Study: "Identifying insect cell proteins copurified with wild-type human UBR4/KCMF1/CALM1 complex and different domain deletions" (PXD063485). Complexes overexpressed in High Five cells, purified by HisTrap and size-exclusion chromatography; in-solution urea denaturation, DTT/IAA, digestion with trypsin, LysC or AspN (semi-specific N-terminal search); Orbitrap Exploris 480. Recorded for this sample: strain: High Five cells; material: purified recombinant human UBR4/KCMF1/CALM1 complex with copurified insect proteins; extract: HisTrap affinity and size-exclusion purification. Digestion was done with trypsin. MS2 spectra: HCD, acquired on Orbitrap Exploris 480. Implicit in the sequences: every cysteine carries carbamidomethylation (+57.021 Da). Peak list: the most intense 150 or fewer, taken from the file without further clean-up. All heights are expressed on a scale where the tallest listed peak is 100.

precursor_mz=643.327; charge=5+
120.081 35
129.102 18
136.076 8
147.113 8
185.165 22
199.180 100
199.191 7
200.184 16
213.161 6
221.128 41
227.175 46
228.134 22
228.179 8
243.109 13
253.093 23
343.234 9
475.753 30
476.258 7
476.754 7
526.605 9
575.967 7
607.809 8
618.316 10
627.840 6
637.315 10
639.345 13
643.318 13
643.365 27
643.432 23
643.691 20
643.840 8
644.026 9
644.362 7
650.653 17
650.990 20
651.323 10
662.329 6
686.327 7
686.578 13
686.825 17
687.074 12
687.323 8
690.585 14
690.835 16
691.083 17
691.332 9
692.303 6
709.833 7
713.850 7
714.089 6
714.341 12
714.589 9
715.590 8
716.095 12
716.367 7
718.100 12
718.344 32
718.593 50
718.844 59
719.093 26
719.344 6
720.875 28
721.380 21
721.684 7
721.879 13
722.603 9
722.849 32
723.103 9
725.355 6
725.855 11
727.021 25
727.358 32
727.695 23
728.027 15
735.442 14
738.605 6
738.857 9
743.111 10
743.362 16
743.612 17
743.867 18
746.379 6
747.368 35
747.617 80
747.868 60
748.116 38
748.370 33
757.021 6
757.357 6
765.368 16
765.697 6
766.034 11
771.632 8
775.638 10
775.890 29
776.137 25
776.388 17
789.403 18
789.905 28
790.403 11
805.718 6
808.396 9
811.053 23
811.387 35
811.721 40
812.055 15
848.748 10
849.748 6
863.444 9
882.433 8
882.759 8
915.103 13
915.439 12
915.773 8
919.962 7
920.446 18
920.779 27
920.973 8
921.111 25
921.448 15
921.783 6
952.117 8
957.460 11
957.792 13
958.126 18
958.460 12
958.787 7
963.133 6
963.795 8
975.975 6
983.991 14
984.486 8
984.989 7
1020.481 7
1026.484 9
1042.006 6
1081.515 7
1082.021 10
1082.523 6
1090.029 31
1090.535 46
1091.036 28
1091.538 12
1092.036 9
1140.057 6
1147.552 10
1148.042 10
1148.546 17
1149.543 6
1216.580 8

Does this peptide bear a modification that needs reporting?
No, none to report.

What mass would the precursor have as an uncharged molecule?
Take the m/z, subtract 1.00728, multiply what remains by 5, and you get 3211.599 Da.

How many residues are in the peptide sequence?
It has 26 residues.

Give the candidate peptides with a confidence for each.
- ILVQNTLHDPDQNFHYVIDCTRRVMK (99%)

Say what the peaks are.
199.180 -> a2+, 1090.535 -> y17++ isotope, 227.175 -> b2+, 811.721 -> y19+++ 2nd isotope, 120.081 -> immonium F, 811.387 -> y19+++ isotope, 727.358 -> y17+++ isotope, 1090.029 -> y17++, 475.753 -> y7++, 1091.036 -> y17++ 2nd isotope, 720.875 -> y11++, 789.905 -> y12++ isotope, 920.779 -> y22+++ isotope, 921.111 -> y22+++ 2nd isotope, 727.021 -> y17+++, 811.053 -> y19+++, 727.695 -> y17+++ 2nd isotope, 721.380 -> y11++ isotope, 789.403 -> y12++, 129.102 -> y1-H2O+, 920.446 -> y22+++, 765.368 -> y18+++, 200.184 -> a2+ isotope, 921.448 -> y22+++ 3rd isotope, 812.055 -> y19+++ 3rd isotope, 728.027 -> y17+++ 3rd isotope, 983.991 -> y15++, 721.879 -> y11++ 2nd isotope, 639.345 -> y10++, 1091.538 -> y17++ 3rd isotope, 790.403 -> y12++ 2nd isotope, 766.034 -> y18+++ 2nd isotope, 848.748 -> y20+++, 1082.021 -> y17-NH3++ isotope, 1147.552 -> y18++, 526.605 -> y12+++, 808.396 -> b20+++, 147.113 -> y1+, 882.433 -> y21+++, 228.179 -> b2+ isotope, 136.076 -> immonium Y, 984.486 -> y15++ isotope, 1081.515 -> y17-NH3++, 919.962 -> y14++, 984.989 -> y15++ 2nd isotope, 476.258 -> y7++ isotope, 765.697 -> y18+++ isotope, 963.133 -> y23+++, 1082.523 -> y17-NH3++ 2nd isotope